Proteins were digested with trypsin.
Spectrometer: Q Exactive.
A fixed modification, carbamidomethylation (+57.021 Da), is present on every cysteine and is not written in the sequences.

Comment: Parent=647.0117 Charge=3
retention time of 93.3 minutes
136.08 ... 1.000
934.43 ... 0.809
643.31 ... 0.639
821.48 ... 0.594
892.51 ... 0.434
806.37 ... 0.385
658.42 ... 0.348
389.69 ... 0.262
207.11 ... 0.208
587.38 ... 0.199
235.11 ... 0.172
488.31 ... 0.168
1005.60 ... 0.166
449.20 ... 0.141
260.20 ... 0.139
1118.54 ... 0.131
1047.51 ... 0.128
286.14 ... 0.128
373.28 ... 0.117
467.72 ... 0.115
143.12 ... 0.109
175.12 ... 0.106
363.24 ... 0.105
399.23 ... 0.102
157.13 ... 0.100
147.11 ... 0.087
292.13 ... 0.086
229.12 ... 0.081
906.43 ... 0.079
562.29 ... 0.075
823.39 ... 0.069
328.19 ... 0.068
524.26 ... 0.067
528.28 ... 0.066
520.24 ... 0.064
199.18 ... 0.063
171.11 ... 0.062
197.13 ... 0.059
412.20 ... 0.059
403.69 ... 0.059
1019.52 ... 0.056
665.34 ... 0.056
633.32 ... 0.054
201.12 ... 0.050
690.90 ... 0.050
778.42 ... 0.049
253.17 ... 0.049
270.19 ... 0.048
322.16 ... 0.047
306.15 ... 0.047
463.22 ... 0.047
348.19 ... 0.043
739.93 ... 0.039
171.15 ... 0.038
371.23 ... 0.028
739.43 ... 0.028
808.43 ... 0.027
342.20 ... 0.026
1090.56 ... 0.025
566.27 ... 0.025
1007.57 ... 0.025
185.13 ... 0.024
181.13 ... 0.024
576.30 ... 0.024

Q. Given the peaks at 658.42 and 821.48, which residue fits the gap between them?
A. Gap 163.06: tyrosine (Y), residue mass 163.06.

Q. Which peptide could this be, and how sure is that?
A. LREEDYQLAYAVDILK (secure)

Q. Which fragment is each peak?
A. 136.08: imm Y, 143.12: AV-CO internal, 147.11: y1, 157.13: LA-CO internal, 171.11: AV internal, 185.13: LA internal, 201.12: DI-CO internal, 207.11: AY-CO internal, 229.12: DI internal, 235.11: AY internal, 253.17: b2-NH3, 260.20: y2, 270.19: b2, 286.14: AVD internal, 292.13: YQ internal, 306.15: AYA internal, 322.16: b5^2, 328.19: VDI internal, 342.20: DIL internal, 348.19: LAY internal, 373.28: y3, 399.23: AVDI internal, 403.69: b6^2, 449.20: YAVD internal, 467.72: b7^2, 488.31: y4, 520.24: DYQL internal, 524.26: b8^2, 528.28: b4, 587.38: y5, 643.31: b5, 658.42: y6, 806.37: b6, 821.48: y7, 892.51: y8, 906.43: a7, 934.43: b7, 1005.60: y9, 1019.52: a8, 1047.51: b8, 1090.56: a9, 1118.54: b9